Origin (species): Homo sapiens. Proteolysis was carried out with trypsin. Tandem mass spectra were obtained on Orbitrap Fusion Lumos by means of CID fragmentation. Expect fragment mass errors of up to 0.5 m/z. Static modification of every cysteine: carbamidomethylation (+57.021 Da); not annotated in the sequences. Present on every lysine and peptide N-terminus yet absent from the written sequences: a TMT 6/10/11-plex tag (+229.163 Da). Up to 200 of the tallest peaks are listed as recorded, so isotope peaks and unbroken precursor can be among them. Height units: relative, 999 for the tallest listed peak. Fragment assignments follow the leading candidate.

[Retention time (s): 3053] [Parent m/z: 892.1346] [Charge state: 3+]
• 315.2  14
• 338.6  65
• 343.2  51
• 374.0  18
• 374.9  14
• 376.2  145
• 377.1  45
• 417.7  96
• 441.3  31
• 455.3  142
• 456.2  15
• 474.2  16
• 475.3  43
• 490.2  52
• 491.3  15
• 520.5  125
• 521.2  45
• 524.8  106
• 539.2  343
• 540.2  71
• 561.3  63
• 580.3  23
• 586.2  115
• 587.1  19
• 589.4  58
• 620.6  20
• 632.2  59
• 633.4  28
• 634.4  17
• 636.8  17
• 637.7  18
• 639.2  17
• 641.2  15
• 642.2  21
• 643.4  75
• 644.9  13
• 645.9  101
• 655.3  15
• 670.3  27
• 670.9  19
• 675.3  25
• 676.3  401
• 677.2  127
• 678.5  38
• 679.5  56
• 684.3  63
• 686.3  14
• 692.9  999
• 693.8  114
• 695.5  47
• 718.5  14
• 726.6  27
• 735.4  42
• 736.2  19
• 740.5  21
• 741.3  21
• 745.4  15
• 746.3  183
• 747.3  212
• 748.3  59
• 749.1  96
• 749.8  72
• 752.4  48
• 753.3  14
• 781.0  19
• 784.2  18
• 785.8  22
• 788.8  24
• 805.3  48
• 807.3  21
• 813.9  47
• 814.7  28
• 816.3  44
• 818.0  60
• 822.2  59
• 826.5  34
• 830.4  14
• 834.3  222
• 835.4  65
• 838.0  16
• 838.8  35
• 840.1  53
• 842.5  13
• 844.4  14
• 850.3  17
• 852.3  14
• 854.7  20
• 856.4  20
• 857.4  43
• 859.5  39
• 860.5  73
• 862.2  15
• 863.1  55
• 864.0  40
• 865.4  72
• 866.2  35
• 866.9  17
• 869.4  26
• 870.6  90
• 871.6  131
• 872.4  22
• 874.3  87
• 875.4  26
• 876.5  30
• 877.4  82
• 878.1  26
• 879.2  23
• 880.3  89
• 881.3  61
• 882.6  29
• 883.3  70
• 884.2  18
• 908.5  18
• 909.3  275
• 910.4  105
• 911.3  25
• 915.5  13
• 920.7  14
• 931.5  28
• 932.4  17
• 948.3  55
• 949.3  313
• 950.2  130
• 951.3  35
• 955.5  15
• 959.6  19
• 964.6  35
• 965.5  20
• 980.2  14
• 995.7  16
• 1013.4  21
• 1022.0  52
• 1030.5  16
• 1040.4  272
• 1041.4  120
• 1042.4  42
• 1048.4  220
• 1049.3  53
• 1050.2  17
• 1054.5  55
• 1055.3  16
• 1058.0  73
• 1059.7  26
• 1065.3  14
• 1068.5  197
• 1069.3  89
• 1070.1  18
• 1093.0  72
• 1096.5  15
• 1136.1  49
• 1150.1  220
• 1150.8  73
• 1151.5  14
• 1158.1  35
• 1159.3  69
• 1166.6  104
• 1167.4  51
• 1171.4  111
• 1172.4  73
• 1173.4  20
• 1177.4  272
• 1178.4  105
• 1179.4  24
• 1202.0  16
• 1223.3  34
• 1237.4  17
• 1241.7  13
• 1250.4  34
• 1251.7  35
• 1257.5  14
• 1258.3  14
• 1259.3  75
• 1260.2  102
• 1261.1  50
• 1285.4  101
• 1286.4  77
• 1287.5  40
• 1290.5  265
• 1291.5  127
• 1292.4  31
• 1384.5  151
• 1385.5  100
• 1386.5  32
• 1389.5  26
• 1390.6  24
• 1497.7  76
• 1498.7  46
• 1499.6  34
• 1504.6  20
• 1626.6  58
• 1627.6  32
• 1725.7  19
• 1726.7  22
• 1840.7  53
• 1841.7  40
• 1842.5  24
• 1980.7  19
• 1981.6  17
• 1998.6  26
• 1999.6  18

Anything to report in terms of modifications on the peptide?
No modifications to list.

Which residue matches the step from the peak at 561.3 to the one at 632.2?
The match is alanine (A): gap 70.9, residue mass 71.0.

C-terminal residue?
Lysine (K)

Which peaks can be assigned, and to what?
y1 +K	376.2
y2 +Y	539.2
y3 +H	676.3
y4 +A	747.3
y5 +S	834.3
y5++	417.7
y6 +D	949.3
y7 +V	1048.4
y7++	524.8
y8 +E	1177.4
y9 +I	1290.5
y9++	645.9
y11++ +NV	752.4
y13++ +MM	883.3
y15++ +NY	1022.0
y17++ +AA	1093.0
y18++ +F	1166.6
b1 +L	343.2
b2 +F	490.2
b3 +A	561.3
b4 +A	632.2
b5 +N	746.3
b6 +Y	909.3
b6++	455.3
b7 +M	1040.4
b8 +M	1171.4
b8++	586.2
b9 +N	1285.4
b10 +V	1384.5
b10++	692.9
b11 +I	1497.7
b11++	749.1
b12 +E	1626.6
b14 +VD	1840.7
b17++ +SAH	1068.5
b18++ +Y	1150.1
y2-H2O	521.2
y5-H2O	816.3
y13-H2O++	874.3
y1 13C	377.1
b2 13C	491.3
y2 13C	540.2
b4 13C	633.4
y3 13C	677.2
y4 13C	748.3
y5 13C	835.4
b6 13C	910.4
y6 13C	950.2
b7 13C	1041.4
y7 13C	1049.3
b8 13C	1172.4
y8 13C	1178.4
b9 13C	1286.4
y9 13C	1291.5
b10 13C	1385.5
b11 13C	1498.7
b12 13C	1627.6
b14 13C	1841.7

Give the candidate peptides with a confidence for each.
LFAANYMMNVIEVDSAHYK, 99%

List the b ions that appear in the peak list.
b1, b2, b3, b4, b5, b6, b7, b8, b9, b10, b11, b12, b14, b17 and b18.

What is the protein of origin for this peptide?
E3 ubiquitin-protein ligase DTX3L (DTX3L, Q8TDB6), residues 368 to 386.

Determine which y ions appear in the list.
y1, y2, y3, y4, y5, y6, y7, y8, y9, y11, y13, y15, y17 and y18.